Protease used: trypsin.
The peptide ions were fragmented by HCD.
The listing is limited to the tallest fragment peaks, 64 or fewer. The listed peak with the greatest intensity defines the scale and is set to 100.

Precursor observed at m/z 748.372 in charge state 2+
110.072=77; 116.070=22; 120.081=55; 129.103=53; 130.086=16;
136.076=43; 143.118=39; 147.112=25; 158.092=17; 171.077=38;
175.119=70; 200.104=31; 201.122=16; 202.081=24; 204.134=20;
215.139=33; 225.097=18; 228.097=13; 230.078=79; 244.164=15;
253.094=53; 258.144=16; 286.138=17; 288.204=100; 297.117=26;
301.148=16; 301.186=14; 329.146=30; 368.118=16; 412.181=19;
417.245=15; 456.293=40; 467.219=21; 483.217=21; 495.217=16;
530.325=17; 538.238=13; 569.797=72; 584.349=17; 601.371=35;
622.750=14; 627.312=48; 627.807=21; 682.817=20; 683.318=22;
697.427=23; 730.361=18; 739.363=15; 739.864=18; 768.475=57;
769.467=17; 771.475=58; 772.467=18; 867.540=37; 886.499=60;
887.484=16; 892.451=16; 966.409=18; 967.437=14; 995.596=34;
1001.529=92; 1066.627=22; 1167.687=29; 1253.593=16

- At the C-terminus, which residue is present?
  R (arginine).

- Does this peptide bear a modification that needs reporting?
  No.

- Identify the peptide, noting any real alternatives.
  LEDHDDGLALEIR
Match probability: 99%

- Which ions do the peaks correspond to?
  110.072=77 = H immonium; 116.070=22 = none; 120.081=55 = none; 129.103=53 = none; 130.086=16 = none;
136.076=43 = none; 143.118=39 = none; 147.112=25 = none; 158.092=17 = y1-NH3; 171.077=38 = none;
175.119=70 = y1; 200.104=31 = none; 201.122=16 = none; 202.081=24 = none; 204.134=20 = none;
215.139=33 = a2; 225.097=18 = int DH-CO; 228.097=13 = none; 230.078=79 = none; 244.164=15 = none;
253.094=53 = int DH; 258.144=16 = none; 286.138=17 = int DGL; 288.204=100 = y2; 297.117=26 = none;
301.148=16 = none; 301.186=14 = none; 329.146=30 = none; 368.118=16 = int DHD; 412.181=19 = none;
417.245=15 = y3; 456.293=40 = none; 467.219=21 = none; 483.217=21 = none; 495.217=16 = b4;
530.325=17 = y4; 538.238=13 = none; 569.797=72 = y10²⁺; 584.349=17 = y5-NH3; 601.371=35 = y5;
622.750=14 = none; 627.312=48 = y11²⁺; 627.807=21 = none; 682.817=20 = y12-H2O²⁺; 683.318=22 = y12-NH3²⁺;
697.427=23 = y6-NH3; 730.361=18 = none; 739.363=15 = precursor-H2O²⁺; 739.864=18 = precursor-NH3²⁺; 768.475=57 = none;
769.467=17 = none; 771.475=58 = y7; 772.467=18 = none; 867.540=37 = none; 886.499=60 = y8;
887.484=16 = none; 892.451=16 = none; 966.409=18 = b9; 967.437=14 = none; 995.596=34 = none;
1001.529=92 = y9; 1066.627=22 = none; 1167.687=29 = none; 1253.593=16 = y11

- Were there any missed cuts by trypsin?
  The peptide contains none.

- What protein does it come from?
  Haptoglobin-like protein (s-oat, Q98983, Leucoraja erinaceus), residues 211 to 223.

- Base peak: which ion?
  The peak at m/z 288.204 comes from y2, that is, the last 2 residues (IR), charge 1+.

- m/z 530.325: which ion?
  Ion y4 is the peak at m/z 530.325: the last 4 residues (LEIR), charge 1+.